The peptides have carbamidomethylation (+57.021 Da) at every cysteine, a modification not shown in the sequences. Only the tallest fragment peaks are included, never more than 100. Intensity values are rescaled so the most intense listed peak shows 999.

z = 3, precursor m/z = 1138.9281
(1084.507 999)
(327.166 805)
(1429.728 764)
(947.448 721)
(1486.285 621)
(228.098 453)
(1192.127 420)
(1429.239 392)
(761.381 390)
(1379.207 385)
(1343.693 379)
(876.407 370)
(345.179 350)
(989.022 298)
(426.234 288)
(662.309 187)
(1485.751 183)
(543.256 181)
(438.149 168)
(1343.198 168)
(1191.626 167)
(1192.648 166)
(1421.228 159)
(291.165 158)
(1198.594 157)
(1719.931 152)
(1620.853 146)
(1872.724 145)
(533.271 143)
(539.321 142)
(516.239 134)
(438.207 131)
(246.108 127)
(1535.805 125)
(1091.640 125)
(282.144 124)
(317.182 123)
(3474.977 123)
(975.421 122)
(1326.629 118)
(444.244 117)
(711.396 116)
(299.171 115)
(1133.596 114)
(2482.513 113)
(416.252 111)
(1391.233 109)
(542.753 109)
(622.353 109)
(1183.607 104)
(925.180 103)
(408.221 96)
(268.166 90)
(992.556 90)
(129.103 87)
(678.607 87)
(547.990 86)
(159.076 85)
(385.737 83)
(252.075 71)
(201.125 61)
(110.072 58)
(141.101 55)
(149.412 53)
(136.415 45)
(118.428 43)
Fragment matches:
110.072: Imm-H
129.103: y1-H2O
159.076: b2
228.098: b3-H2O
246.108: b3
291.165: y3
317.182: a4
327.166: b4-H2O
345.179: b4
416.252: a5
426.234: b5-H2O
444.244: b5
516.239: y5-NH3
533.271: y5
539.321: b6-H2O
542.753: y10 2+
662.309: y6
711.396: b8-H2O
761.381: y7
876.407: y8
947.448: y9
989.022: b20 2+
1084.507: y10
1183.607: y22-NH3 2+
1192.127: y22 2+
1343.693: y25 2+
1379.207: y26 2+
1421.228: y27-NH3 2+
1429.728: y27 2+
1486.285: y28 2+
1535.805: y29 2+
1620.853: b16
1719.931: b17
Rank 1: TGSVVLTASTDLRGYVVGQ[+0.9840]ALQLHADVENQSGK (45%) / TGSVVLTASTDLRGYVVGQALQ[+0.9840]LHADVENQSGK (45%)
Protein: Arrestin domain-containing protein 1 (ARRDC1, Q8N5I2)
Residues: 163-195
Measured neutral mass: 3413.762 Da

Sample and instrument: The sample under study is from Homo sapiens. The digest was prepared with trypsin. Spectra were acquired by HCD fragmentation.